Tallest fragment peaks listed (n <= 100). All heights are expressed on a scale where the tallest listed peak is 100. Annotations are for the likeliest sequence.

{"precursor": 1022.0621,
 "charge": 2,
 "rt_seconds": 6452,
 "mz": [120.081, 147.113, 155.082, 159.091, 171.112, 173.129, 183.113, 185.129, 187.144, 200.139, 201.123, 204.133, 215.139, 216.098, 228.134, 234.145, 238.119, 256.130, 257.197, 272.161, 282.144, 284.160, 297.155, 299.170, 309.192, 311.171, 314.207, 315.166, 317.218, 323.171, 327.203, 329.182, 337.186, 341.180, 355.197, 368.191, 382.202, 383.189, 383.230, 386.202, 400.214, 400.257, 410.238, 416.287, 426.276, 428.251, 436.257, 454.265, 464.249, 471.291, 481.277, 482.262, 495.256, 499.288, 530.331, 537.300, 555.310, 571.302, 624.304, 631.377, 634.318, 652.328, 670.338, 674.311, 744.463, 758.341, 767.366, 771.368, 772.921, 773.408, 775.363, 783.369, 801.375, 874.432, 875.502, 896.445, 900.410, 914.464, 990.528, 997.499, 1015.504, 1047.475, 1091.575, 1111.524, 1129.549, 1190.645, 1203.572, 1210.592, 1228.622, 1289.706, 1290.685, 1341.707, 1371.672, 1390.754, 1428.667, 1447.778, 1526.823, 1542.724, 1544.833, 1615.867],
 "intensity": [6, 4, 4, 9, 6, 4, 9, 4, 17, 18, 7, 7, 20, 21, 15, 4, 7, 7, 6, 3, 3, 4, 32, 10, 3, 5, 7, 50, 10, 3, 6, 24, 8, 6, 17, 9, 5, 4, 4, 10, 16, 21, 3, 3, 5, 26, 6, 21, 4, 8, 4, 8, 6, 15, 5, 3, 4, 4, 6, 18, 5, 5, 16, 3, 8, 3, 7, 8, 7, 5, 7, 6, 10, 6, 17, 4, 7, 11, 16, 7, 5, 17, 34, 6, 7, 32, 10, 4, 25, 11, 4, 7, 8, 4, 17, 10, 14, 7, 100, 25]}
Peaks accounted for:
* 147.113 = y1
* 155.082 = int(PG)
* 171.112 = int(LG)
* 173.129 = a2
* 183.113 = b2-H2O
* 185.129 = int(IA)
* 187.144 = int(IT-CO)
* 200.139 = int(NI-CO)
* 201.123 = b2
* 204.133 = y2
* 215.139 = int(IT)
* 216.098 = int(TN)
* 228.134 = int(NI)
* 238.119 = int(PGT-H2O)
* 256.130 = int(PGT)
* 297.155 = b3-H2O
* 299.170 = int(NIA)
* 311.171 = int(TNI-H2O)
* 315.166 = b3
* 317.218 = y3
* 327.203 = int(NVL)
* 329.182 = int(TNI)
* 355.197 = int(PGTV)
* 400.257 = a4
* 410.238 = b4-H2O
* 416.287 = y4
* 428.251 = b4
* 454.265 = int(PGTVV)
* 471.291 = a5
* 481.277 = b5-H2O
* 482.262 = b5-NH3
* 499.288 = b5
* 530.331 = y5
* 555.310 = int(PGTVVT)
* 631.377 = y6
* 744.463 = y7
* 772.921 = y15 2+
* 875.502 = y8
* 990.528 = y9
* 1091.575 = y10
* 1190.645 = y11
* 1289.706 = y12
* 1390.754 = y13
* 1447.778 = y14
* 1526.823 = y15-H2O
* 1544.833 = y15
* 1615.867 = y16
Possible peptides:
* VTNIAPGTVVTDMITNVLGK [secure]
Calculated mass: 2042.1082 Da
Precursor mass error: +0.7 ppm
Intensity explained: 66%
From protein: Farnesol dehydrogenase (LOC412458, A0A7M7MPK3)

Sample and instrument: organism=Apis mellifera. The protease here was trypsin. Note that the instrument was Q Exactive.